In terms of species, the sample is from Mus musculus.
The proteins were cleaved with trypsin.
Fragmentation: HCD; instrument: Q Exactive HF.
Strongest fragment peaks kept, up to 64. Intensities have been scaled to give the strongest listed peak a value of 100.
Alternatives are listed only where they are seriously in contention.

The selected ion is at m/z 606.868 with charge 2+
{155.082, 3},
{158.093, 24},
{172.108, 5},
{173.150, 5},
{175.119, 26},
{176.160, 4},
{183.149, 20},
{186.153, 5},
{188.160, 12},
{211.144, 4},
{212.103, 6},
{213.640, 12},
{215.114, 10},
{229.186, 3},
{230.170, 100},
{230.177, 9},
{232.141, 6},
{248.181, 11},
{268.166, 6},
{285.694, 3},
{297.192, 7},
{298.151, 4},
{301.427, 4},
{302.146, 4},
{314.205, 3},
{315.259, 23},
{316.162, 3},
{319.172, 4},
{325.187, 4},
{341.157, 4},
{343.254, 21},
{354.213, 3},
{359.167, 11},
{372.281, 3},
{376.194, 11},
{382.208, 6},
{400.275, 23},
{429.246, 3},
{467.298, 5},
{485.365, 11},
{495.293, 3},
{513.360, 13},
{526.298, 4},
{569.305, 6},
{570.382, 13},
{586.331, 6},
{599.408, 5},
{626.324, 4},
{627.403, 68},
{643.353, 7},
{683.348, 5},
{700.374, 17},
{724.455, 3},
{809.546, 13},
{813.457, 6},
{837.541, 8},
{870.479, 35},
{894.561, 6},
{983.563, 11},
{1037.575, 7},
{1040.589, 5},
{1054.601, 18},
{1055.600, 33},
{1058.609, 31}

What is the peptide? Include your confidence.
(+229.16)-LGLGGPIGSGR
Certainty: 99%

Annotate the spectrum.
230.170 (tag ion); 627.403 (b5); 870.479 (y10); 175.119 (y1); 158.093 (y1-NH3); 400.275 (b2); 315.259 (a1); 343.254 (b1); 183.149 (internal-PI-CO); 700.374 (y8); 513.360 (b3); 570.382 (b4); 809.546 (a7); 485.365 (a3); 359.167 (y4-NH3); 376.194 (y4); 215.114 (y2-NH3); 837.541 (b7); 643.353 (y7); 569.305 (y6-NH3); 268.166 (internal-GPI); 894.561 (b8); 212.103 (internal-GGP); 586.331 (y6); 813.457 (y9); 232.141 (y2); 599.408 (a5); 683.348 (y8-NH3); 325.187 (internal-LGGP); 319.172 (y3); 626.324 (y7-NH3); 302.146 (y3-NH3); 211.144 (internal-PI); 724.455 (b6); 372.281 (a2); 155.082 (internal-GP)

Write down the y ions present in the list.
y1, y2, y3, y4, y6, y7, y8, y9 and y10.